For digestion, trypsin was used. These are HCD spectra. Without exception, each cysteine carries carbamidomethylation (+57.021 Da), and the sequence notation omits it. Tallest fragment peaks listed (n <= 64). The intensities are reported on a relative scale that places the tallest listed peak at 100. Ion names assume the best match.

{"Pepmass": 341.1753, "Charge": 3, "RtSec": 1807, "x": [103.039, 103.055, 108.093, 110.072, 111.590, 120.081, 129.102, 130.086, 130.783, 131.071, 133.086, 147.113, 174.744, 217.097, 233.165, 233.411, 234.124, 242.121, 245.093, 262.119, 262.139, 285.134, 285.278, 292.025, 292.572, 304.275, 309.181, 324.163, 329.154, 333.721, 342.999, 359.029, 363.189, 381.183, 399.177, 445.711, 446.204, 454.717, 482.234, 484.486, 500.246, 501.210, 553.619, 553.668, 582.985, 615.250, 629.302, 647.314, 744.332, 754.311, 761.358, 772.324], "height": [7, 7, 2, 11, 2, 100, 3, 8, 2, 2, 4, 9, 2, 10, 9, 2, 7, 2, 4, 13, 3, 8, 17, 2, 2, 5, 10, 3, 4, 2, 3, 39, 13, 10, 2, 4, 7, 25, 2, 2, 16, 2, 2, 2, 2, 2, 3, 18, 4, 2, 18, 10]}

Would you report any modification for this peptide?
No, nothing to report.

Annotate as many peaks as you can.
147.113 y1 +K
262.139 y2 +D
363.189 y3 +T
500.246 y4 +H
647.314 y5 +F
324.163 y5²⁺
761.358 y6 +N
381.183 y6²⁺
454.717 y7²⁺ +F
129.102 y1-H2O
130.086 y1-NH3
482.234 y4-H2O
629.302 y5-H2O
744.332 y6-NH3
445.711 y7-H2O²⁺
446.204 y7-NH3²⁺
233.165 a2
234.124 internal FN-CO
262.119 internal FN
285.134 internal FH
399.177 internal NFH
501.210 internal FHTD
110.072 imm. H
120.081 imm. F

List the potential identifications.
IFNFHTDK (0.99)

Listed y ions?
y1, y2, y3, y4, y5, y6 and y7.

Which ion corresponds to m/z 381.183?
m/z 381.183, ion y6²⁺, the last 6 residues (NFHTDK), charge 2+.